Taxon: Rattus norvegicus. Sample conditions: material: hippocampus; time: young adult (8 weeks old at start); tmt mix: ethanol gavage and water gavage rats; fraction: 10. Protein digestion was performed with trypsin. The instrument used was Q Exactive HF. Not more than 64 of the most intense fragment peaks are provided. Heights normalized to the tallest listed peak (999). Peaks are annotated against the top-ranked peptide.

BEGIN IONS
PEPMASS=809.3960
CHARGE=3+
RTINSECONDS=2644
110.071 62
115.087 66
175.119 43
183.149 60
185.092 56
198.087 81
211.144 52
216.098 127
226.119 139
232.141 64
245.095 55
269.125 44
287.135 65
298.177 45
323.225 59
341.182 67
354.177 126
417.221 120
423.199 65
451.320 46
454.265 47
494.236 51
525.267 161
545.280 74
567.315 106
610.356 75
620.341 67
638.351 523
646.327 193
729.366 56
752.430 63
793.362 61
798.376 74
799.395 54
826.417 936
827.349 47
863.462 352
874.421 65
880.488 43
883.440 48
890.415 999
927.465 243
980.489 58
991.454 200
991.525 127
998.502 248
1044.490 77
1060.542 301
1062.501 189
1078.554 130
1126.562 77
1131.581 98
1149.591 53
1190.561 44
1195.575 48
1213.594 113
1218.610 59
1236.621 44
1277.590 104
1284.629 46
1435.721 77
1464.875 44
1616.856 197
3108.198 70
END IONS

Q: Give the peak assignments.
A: y8+ = 890.415 | y8-CH4SO+ = 826.417 | b7+ = 638.351 | b9+ = 863.462 | b11-H2O+ = 1060.542 | y10-CH4SO+ = 998.502 | y9-CH4SO+ = 927.465 | y9+ = 991.454 | y6+ = 646.327 | y10+ = 1062.501 | int PSPTAA = 525.267 | int PQ = 226.119 | b11+ = 1078.554 | int QS = 216.098 | b10+ = 991.525 | int PQQ = 354.177 | y4+ = 417.221 | prec++ = 1213.594 | b6+ = 567.315 | y12+ = 1277.590 | b12-H2O+ = 1131.581 | int QS-H2O = 198.087 | b15+ = 1435.721 | y11-CH4SO+ = 1126.562 | y10-H2O+ = 1044.490 | a7+ = 610.356 | y5+ = 545.280 | b7-H2O+ = 620.341 | int PTAA = 341.182 | int QSA = 287.135 | y2+ = 232.141 | y7+ = 793.362 | a2+ = 183.149 | b13-H2O+ = 1218.610 | int PS = 185.092 | y7-CH4SO+ = 729.366 | int PM(ox) = 245.095 | b12+ = 1149.591 | b2+ = 211.144 | y13-CH4SO+ = 1284.629 | b3+ = 298.177 | int QSA-H2O = 269.125 | y11+ = 1190.561 | b13+ = 1236.621 | y1+ = 175.119

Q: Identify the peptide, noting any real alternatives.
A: LPSPTAAPQQSASQATPM(ox)TQGQGR (0.95)

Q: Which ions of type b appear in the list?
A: b2, b3, b6, b7, b9, b10, b11, b12, b13 and b15.